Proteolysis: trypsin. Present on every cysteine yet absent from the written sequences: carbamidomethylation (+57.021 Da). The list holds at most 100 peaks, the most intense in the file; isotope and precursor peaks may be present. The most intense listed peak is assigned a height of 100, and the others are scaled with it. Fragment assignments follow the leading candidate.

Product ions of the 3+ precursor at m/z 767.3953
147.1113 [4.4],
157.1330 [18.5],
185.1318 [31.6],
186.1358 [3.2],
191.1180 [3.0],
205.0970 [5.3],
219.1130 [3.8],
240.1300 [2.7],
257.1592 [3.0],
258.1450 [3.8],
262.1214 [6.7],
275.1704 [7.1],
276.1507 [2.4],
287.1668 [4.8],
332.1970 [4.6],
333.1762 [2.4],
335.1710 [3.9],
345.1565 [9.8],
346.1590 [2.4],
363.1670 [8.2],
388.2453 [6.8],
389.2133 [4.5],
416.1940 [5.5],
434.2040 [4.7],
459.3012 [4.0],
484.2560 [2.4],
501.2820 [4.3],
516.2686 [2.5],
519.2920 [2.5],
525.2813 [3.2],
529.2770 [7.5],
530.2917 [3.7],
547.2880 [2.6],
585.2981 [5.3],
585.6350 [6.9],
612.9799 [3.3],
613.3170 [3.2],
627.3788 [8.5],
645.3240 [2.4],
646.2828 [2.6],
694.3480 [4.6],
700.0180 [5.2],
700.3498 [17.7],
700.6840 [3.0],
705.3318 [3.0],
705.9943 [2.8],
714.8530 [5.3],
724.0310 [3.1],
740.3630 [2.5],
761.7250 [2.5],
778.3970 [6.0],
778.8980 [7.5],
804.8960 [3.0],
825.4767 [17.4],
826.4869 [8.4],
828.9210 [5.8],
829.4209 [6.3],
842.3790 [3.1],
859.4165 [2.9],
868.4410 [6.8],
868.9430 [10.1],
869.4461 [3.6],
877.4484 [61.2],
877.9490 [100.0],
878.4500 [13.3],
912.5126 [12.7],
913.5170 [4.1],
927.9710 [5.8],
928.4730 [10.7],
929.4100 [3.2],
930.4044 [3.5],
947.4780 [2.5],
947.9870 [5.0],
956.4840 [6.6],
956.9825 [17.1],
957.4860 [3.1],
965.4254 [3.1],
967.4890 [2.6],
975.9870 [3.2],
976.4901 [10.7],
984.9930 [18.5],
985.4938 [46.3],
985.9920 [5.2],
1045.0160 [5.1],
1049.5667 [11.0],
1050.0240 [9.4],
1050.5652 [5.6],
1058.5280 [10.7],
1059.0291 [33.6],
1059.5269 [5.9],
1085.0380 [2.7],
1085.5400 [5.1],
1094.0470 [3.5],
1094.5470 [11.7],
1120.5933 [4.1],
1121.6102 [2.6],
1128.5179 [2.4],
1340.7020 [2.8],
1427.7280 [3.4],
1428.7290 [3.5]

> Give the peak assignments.
ion	m/z
y(1)	147.1113
y(2)	275.1704
y(4)	459.3012
y(6)	627.3788
y(8)	825.4767
y(9)	912.5126
y(10)	1049.5667
y(10)++	525.2813
y(11)	1120.5933
y(13)	1340.7020
y(14)	1427.7280
y(16)++	778.3970
y(17)++	828.9210
y(18)++	877.4484
y(19)++	927.9710
y(20)++	956.4840
y(21)++	984.9930
y(22)++	1058.5280
y(23)++	1094.0470
b(2)	185.1318
b(3)	332.1970
b(4)	389.2133
b(6)	547.2880
y(2)-NH3	258.1450
y(5)-NH3++	257.1592
y(18)-H2O++	868.4410
y(18)-NH3++	868.9430
y(20)-H2O++	947.4780
y(21)-H2O++	975.9870
y(21)-NH3++	976.4901
y(22)-NH3++	1050.0240
y(23)-H2O++	1085.0380
y(23)-NH3++	1085.5400
b(6)-H2O	529.2770
a(2)	157.1330
a(6)	519.2920
precursor-NH3+++	761.7250
AF-CO internal	191.1180
FG internal	205.0970
AF internal	219.1130
FGGT internal	363.1670
b(2) 13C	186.1358
y(16)++ 13C	778.8980
y(8) 13C	826.4869
y(17)++ 13C	829.4209
y(18)-NH3++ 13C	869.4461
y(18)++ 13C	877.9490
y(18)++ 13C2	878.4500
y(9) 13C	913.5170
y(19)++ 13C	928.4730
y(20)-H2O++ 13C	947.9870
y(10) 13C	1050.5652
y(14) 13C	1428.7290

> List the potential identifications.
IAFGGTPTGASGYAHSPTPAALQK (prob. 99%)

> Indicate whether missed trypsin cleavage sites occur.
Missed sites: 0.

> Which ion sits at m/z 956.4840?
At m/z 956.4840: y(20)++, corresponding to the last 20 residues (GTPTGASGYAHSPTPAALQK), charge 2+.

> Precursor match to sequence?
Theory gives m/z 767.3938; the error is then +1.9 ppm.

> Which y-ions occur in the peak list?
y1, y2, y4, y6, y8, y9, y10, y11, y13, y14, y16, y17, y18, y19, y20, y21, y22 and y23.